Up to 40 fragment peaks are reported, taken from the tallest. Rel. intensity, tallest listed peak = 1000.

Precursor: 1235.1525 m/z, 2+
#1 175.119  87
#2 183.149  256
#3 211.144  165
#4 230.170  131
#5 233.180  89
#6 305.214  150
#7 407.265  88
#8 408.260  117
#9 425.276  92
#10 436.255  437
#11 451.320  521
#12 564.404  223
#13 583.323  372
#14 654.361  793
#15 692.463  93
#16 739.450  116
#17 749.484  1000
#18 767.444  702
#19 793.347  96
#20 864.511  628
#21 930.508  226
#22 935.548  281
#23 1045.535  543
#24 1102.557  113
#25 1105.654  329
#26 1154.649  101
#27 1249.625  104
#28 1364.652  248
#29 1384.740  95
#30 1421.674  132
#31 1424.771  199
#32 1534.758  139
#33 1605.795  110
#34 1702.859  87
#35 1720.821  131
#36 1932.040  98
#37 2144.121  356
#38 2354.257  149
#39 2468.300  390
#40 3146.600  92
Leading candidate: (tmtpro)-MFAIYDGFDGLAN(deam)GQIK(tmtpro)
Chance of being right: 99%
Elemental formula: C101[13C]14H175N21[15N]4O32S | Mass error: -0.1 ppm | Share of listed intensity explained: 77% | Species: Rattus norvegicus | Neutral mass: 2468.290 Da | Residues whose order the peaks leave open: none
Peak labels: 305.214 whole tag, 408.260 a1, 436.255 b1, 451.320 y1, 564.404 y2, 583.323 b2, 654.361 b3, 692.463 y3, 739.450 a4, 749.484 y4, 767.444 b4, 864.511 y5, 930.508 b5, 935.548 y6, 1045.535 b6, 1102.557 b7, 1105.654 y8, 1249.625 b8, 1364.652 b9, 1421.674 b10, 1424.771 y11, 1534.758 b11, 1605.795 b12, 1702.859 y13, 1720.821 b13

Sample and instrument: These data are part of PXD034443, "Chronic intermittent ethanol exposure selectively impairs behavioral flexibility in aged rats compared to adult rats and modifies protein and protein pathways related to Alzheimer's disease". Sample: Rattus norvegicus. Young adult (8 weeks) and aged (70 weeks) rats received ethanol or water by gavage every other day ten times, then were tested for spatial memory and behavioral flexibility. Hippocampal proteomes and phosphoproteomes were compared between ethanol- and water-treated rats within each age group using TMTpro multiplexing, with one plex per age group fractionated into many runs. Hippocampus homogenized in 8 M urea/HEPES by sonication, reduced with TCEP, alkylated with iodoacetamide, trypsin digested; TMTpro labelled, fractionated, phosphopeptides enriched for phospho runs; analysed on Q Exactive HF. Sample details: material: hippocampus; time: aged (70 weeks old at start); tmt mix: ethanol gavage and water gavage rats; fraction: 8. The enzyme used for digestion was trypsin. Spectrometer: Q Exactive HF.